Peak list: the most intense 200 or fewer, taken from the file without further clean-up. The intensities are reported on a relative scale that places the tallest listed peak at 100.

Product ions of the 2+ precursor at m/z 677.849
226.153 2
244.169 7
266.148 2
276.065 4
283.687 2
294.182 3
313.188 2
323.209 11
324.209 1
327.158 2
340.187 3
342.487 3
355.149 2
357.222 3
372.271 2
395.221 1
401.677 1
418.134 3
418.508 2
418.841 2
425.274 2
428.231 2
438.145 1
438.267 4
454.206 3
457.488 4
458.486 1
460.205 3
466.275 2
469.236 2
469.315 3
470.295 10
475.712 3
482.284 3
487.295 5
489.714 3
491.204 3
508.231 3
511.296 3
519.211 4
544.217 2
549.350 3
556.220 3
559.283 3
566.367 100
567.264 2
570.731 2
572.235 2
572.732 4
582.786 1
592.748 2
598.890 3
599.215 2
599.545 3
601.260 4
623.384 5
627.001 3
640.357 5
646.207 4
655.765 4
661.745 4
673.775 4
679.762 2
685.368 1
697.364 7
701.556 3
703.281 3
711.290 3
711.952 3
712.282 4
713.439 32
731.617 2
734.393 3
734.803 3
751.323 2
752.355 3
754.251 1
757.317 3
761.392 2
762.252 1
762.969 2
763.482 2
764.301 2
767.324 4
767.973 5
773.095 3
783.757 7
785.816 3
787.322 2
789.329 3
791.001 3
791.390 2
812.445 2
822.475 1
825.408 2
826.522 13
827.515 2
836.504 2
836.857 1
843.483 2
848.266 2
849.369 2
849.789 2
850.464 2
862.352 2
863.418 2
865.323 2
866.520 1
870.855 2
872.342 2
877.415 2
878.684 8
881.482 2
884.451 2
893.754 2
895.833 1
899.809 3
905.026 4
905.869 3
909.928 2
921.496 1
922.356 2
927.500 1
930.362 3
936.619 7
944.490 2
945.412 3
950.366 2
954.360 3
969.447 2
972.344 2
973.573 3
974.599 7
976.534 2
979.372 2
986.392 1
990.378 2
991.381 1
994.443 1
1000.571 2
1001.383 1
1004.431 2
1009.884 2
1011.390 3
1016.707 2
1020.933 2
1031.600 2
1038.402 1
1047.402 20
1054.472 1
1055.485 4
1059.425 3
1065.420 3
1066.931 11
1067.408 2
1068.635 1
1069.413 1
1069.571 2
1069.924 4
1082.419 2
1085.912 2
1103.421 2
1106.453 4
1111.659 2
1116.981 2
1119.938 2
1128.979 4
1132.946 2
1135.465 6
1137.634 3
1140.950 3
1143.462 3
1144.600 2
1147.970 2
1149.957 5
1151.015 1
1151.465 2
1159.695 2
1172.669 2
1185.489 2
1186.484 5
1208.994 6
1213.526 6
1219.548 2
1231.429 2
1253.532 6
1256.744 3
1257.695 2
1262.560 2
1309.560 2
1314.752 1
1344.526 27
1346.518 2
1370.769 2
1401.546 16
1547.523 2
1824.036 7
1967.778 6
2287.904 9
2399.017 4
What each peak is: y6 (789.329) | b3 +RRR (469.315) | b4 +P (566.367) | b5 +G (623.384)
What it could be: {"RRRPGC(cam)YAYR": 0.85}
Modifications: carbamidomethylation on C6 | Matched intensity: 14% | Cleavages seen: 3 of 9 | Protein match: Myogenesis-regulating glycosidase (MYORG, Q6NSJ0) | Measured neutral mass: 1353.683 Da | Order not fixed by the main ion series: C6-R10

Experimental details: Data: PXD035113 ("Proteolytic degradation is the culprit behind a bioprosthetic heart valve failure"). The origin of the sample is Homo sapiens. The proteins underwent trypsin digestion. Mass spectrometer: maXis.